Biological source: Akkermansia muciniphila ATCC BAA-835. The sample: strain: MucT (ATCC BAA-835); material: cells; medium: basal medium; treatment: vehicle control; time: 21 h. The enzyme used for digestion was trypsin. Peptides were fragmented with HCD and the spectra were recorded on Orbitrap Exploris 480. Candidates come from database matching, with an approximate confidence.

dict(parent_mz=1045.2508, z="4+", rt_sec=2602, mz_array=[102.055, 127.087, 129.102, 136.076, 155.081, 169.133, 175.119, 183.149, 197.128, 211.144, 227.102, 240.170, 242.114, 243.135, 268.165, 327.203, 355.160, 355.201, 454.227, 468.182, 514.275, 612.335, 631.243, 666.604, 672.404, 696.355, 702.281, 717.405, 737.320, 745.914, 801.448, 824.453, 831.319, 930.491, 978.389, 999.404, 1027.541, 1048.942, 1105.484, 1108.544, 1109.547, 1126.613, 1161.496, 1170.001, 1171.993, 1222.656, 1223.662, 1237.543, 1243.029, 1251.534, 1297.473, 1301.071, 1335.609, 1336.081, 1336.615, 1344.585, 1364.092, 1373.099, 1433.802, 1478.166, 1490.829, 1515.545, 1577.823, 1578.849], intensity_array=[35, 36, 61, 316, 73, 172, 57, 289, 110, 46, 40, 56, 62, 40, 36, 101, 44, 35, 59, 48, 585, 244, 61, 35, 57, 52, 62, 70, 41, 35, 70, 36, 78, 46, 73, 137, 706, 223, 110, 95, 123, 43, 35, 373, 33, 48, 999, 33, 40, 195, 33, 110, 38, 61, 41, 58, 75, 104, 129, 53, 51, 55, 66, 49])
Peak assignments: [(175.119, "y1"), (672.404, "y6"), (801.448, "y7"), (930.491, "y8"), (1027.541, "y9"), (514.275, "y9^2"), (1126.613, "y10"), (1223.662, "y11"), (612.335, "y11^2"), (1433.802, "y13"), (717.405, "y13^2"), (1490.829, "y14"), (745.914, "y14^2"), (468.182, "b4"), (631.243, "b5"), (702.281, "b6"), (831.319, "b7"), (978.389, "b8"), (1297.473, "b11"), (1515.545, "b13"), (999.404, "b17^2"), (666.604, "b17^3"), (1048.942, "b18^2"), (1105.484, "b19^2"), (737.320, "b19^3"), (1170.001, "b20^2"), (1251.534, "b21^2"), (1301.071, "b22^2"), (1344.585, "b23^2"), (1373.099, "b24^2"), (1478.166, "b26^2"), (1161.496, "b20-17^2"), (1243.029, "b21-17^2"), (1336.081, "b23-17^2"), (1364.092, "b24-18^2"), (127.087, "internal GP-28"), (155.081, "internal GP"), (169.133, "internal PV-28"), (183.149, "internal PI-28"), (197.128, "internal PV"), (211.144, "internal PI"), (227.102, "internal PE"), (242.114, "internal SGP"), (243.135, "internal LE"), (268.165, "internal GPI"), (355.160, "internal PQE"), (355.201, "internal SGPI"), (454.227, "internal PQEV"), (696.355, "internal PQEVLE"), (102.055, "imm E"), (136.076, "imm Y")]
Best hit: SENHYAEFSECSMKPQEVLEYVSGPIPVPEEGEVLVR
Est. probability: 0.99
Alternative assignments: none found
Molecular formula: C184H281N45O62S2 | Intensity explained: 89% | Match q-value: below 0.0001 | Protein: enoyl-[acyl-carrier-protein] reductase (Amuc_1190, B2URD0) | Protein positions: 2-38 | Species: Akkermansia muciniphila | Neutral mass: 4176.974 Da